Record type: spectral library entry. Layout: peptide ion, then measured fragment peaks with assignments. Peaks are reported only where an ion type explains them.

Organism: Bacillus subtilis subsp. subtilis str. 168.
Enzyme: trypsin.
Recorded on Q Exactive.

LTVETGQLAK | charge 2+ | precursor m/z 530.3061
129.102   56 y1-H2O+, 130.087   21 y1-NH3+, 147.113   57 y1+, 187.145   100 a2+, 197.129   52 b2-H2O+,
201.124   38 y2-NH3+, 215.140   63 b2+, 331.237   27 y3+, 617.362   30 y6+, 746.405   43 y7+,
845.471   60 y8+, 946.533   18 y9+
Estimated probability: 0.99

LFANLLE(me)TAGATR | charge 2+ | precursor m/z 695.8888
120.081   100 imm. F, 158.091   5 y1-NH3+, 175.119   17 y1+, 186.087   23 AN internal, 228.134   11 NL internal,
233.165   79 a2+, 261.160   47 b2+, 299.171   14 ANL internal, 332.197   13 b3+, 333.157   12 FAN internal,
412.254   7 ANLL internal, 446.241   16 b4+, 475.262   11 y5+, 542.293   7 b5-NH3+, 559.323   6 b5+,
576.313   24 y6+, 719.368   78 y7+, 832.458   75 y8+, 945.530   15 y9+, 1059.575   23 y10+,
1130.613   34 y11+
Estimated probability: 0.90

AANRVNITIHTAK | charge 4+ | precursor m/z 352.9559
110.072   100 imm. H, 112.087   3 imm. R-NH3, 115.087   93 a2+, 129.102   47 y1-H2O+, 130.086   42 y1-NH3+,
143.082   31 b2+, 145.097   4 TA-CO internal, 147.113   64 y1+, 173.093   6 TA internal, 187.144   22 IT-CO internal,
200.140   14 y2-H2O+, 201.125   8 y2-NH3+, 215.140   4 IT internal, 218.151   15 y2+, 239.113   41 b3-H2O+,
251.150   17 IH internal, 271.151   15 NR internal, 310.151   9 HTA internal, 319.199   44 y3+, 342.189   13 ANR internal,
370.218   7 b7++, 438.246   30 y4-H2O+, 441.256   7 ANRV internal, 453.248   10 TIHT internal, 456.258   56 y4+,
484.261   65 NRVN internal, 512.298   4 b5+, 551.335   6 y5-H2O+, 569.342   44 y5+, 652.376   6 y6-H2O+,
670.388   36 y6+, 783.478   7 y7+
Estimated probability: 0.99

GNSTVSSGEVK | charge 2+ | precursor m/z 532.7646
129.103   49 y1-H2O+, 130.087   26 y1-NH3+, 147.113   50 y1+, 155.045   34 b2-NH3+, 161.092   15 ST-CO internal,
172.072   54 b2+, 189.089   7 ST internal, 201.124   12 TV internal, 241.091   12 b3-H2O+, 246.181   43 y2+,
259.103   12 b3+, 361.135   15 SSGE internal, 395.205   6 y8-NH3++, 432.247   11 y4+, 519.279   14 y5+,
606.311   100 y6+, 705.379   63 y7+, 806.422   19 y8+, 893.464   24 y9+
Estimated probability: 0.99